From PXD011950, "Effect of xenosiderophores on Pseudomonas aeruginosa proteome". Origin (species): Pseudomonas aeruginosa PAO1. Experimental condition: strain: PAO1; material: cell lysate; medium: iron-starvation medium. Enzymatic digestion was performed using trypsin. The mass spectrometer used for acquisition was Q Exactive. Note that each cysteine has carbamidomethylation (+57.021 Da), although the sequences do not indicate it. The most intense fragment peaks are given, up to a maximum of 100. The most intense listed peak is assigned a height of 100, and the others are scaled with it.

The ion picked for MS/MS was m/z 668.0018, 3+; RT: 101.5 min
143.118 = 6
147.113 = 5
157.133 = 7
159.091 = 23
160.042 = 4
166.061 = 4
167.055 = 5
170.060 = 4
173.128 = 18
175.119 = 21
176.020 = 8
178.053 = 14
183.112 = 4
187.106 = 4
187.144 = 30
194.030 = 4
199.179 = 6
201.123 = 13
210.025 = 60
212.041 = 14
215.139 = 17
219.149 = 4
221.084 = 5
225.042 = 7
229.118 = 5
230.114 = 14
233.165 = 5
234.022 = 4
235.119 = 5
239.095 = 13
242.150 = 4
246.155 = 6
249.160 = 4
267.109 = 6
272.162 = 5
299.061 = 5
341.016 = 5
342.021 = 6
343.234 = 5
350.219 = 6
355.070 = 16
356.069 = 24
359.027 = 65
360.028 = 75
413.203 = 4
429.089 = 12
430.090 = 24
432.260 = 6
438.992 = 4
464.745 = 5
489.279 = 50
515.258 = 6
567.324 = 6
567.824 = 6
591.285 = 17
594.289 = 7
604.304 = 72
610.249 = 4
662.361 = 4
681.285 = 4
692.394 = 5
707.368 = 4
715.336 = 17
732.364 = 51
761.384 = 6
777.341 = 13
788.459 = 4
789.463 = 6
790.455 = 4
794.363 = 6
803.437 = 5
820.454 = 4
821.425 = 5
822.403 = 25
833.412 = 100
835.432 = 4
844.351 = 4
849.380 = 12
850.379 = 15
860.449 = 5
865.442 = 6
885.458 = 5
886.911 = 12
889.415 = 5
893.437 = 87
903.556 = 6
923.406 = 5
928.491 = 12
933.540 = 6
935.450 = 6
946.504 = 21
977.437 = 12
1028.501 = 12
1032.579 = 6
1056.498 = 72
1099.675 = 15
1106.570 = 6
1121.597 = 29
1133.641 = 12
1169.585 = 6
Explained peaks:
ion	m/z
y1	175.119
y2	246.155
y4	432.260
y5	489.279
y6	604.304
y7	732.364
y8	833.412
y9	946.504
b3	350.219
b5	594.289
b6	707.368
b7	822.403
b8	893.437
b9	1056.498
b10	1169.585
y7-NH3	715.336
y9-H2O	928.491
y9-H2O^2+	464.745
y16-NH3^2+	886.911
a8	865.442
a9	1028.501
int SV	187.106
int LT-CO	187.144
int DL-CO	201.123
int LT	215.139
int DL	229.118
int TQ	230.114
int HE	267.109
First choice: VLHEDLDAYLTQDGSVAR (near certain)
Molecular formula: C86H136N24O31
Calculated monoisotopic mass: 2000.9803 Da
Backbone bonds with an ion: 13 of 17
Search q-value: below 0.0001
Protein: Lipoamide acyltransferase component of branched-chain alpha-keto acid dehydrogenase complex (bkdB, Q9I1M0)
Taxon: Pseudomonas aeruginosa
Neutral mass: 2000.984 Da
Order not shown by the fragments: V1-H3, E4-D5, S15-V16